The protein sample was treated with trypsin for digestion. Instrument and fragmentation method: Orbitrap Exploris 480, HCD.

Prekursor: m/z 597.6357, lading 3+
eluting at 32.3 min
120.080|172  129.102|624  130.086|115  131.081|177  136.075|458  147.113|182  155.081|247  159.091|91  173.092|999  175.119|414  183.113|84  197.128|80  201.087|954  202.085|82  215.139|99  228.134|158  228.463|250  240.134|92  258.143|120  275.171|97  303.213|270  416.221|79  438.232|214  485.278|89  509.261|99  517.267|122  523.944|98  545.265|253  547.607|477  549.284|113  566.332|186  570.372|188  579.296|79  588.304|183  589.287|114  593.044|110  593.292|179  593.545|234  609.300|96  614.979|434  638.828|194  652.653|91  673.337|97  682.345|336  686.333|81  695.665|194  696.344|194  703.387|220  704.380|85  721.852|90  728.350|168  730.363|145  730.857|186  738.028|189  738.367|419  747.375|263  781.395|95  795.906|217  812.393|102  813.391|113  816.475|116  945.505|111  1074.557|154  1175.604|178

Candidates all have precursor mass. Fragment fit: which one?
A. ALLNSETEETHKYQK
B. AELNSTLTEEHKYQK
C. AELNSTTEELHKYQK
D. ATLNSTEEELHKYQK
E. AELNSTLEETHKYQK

C, that is, AELNSTTEELHKYQK. Matched b and y ions: 5 for A, 11 for B, 14 for C, 11 for D and 11 for E.

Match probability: 99%
Matched peaks:
| m/z | ion |
|---|---|
| 129.102 | y1-H2O |
| 130.086 | y1-NH3 |
| 136.075 | imm. Y |
| 147.113 | y1 |
| 173.092 | a2 |
| 201.087 | b2 |
| 228.134 | int(LN) |
| 258.143 | y2-NH3 |
| 275.171 | y2 |
| 438.232 | y3 |
| 566.332 | y4 |
| 579.296 | y9-H2O++ |
| 588.304 | y9++ |
| 638.828 | y10++ |
| 673.337 | y11-H2O++ |
| 682.345 | y11++ |
| 703.387 | y5 |
| 730.363 | y12-H2O++ |
| 730.857 | y12-NH3++ |
| 795.906 | y13++ |
| 816.475 | y6 |
| 945.505 | y7 |
| 1074.557 | y8 |
| 1175.604 | y9 |